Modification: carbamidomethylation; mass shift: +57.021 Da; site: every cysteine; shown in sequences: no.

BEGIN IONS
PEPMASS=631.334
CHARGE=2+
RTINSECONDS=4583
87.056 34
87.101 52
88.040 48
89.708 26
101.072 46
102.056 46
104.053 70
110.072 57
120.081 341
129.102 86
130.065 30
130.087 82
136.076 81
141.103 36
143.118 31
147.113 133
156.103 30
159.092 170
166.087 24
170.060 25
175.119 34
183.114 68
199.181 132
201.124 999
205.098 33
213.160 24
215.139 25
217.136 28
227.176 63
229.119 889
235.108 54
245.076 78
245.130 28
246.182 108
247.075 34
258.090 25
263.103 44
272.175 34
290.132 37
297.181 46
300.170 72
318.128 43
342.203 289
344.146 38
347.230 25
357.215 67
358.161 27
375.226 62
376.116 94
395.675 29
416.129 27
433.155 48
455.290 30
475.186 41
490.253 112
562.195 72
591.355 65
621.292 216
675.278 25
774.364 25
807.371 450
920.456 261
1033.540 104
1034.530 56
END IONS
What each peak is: 147.113: y1 | 246.182: y2 | 375.226: y3 | 490.253: y4 | 621.292: y5 | 807.371: y6 | 920.456: y7 | 1033.540: y8 | 229.119: b2 | 342.203: b3 | 455.290: b4 | 129.102: y1-H2O | 130.087: y1-NH3 | 357.215: y3-H2O | 395.675: y6-NH3^2+ | 88.040: a1 | 201.124: a2 | 199.181: int LL-CO | 227.176: int LL | 245.076: int DE | 247.075: int MD | 272.175: int LW-CO | 290.132: int WM-CO | 300.170: int LW | 318.128: int WM | 344.146: int DEV | 376.116: int MDE | 433.155: int WMD | 475.186: int MDEV | 562.195: int WMDE | 102.056: imm(E) | 104.053: imm(M) | 159.092: imm(W)
Suggested sequence: DLLLWMDEVK - 0.90
Chemical formula: C58H92N12O17S
Calculated mass: 1260.6424 Da
Intensity explained: 77%
Bonds covered: 8 of 9
Measured neutral mass: 1260.653 Da

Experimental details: Digested with trypsin. Fragmentation: HCD.